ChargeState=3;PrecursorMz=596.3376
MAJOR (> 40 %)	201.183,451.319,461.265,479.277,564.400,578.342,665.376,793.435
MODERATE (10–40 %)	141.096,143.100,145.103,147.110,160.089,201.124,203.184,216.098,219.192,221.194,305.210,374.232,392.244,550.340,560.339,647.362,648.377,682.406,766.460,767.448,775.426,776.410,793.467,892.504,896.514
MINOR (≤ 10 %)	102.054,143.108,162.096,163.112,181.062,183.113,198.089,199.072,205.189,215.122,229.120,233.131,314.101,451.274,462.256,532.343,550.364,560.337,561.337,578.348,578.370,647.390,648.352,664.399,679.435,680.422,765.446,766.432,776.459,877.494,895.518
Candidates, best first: {"(+304.21)-SSVSQVESDLK(+304.21)": 0.99}
Modifications: an iTRAQ 8-plex tag on the N-terminus and an iTRAQ 8-plex tag on K11
Elemental formula: C62[13C]14H131N19[15N]2O27
Monoisotopic mass: 1785.9934 Da
Matched intensity: 56%
Protein: Cytoskeleton-associated protein 4 (Ckap4, Q8BMK4)
Order taken from the database: none
Ion assignments: 102.054 -> imm. E, 198.089 -> internal SQ-H2O, 201.124 -> internal VE-CO, 216.098 -> internal SQ, 229.120 -> internal VE, 305.210 -> tag ion, 392.244 -> b1, 451.319 -> y1, 461.265 -> b2-H2O, 479.277 -> b2, 560.337 -> b3-H2O, 564.400 -> y2, 578.348 -> b3, 647.362 -> b4-H2O, 665.376 -> b4, 679.435 -> y3, 765.446 -> a5, 766.460 -> y4, 775.426 -> b5-H2O, 776.410 -> b5-NH3, 793.435 -> b5, 877.494 -> y5-H2O, 892.504 -> b6

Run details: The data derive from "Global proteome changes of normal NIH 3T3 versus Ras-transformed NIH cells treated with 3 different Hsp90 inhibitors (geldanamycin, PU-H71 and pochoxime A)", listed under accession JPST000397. Taxon: Mus musculus. Conditions of this sample: material: cultured fibroblast cells; time: 24 h treatment; medium: DMEM with 10% fetal bovine serum; mixed in run: normal NIH-3T3 and Ras-transformed NIH-3T3 cells treated with vehicle (DMSO), geldanamycin, PU-H71 or pochoxime A. Proteolytic enzyme: trypsin. Instrument = TripleTOF 5600.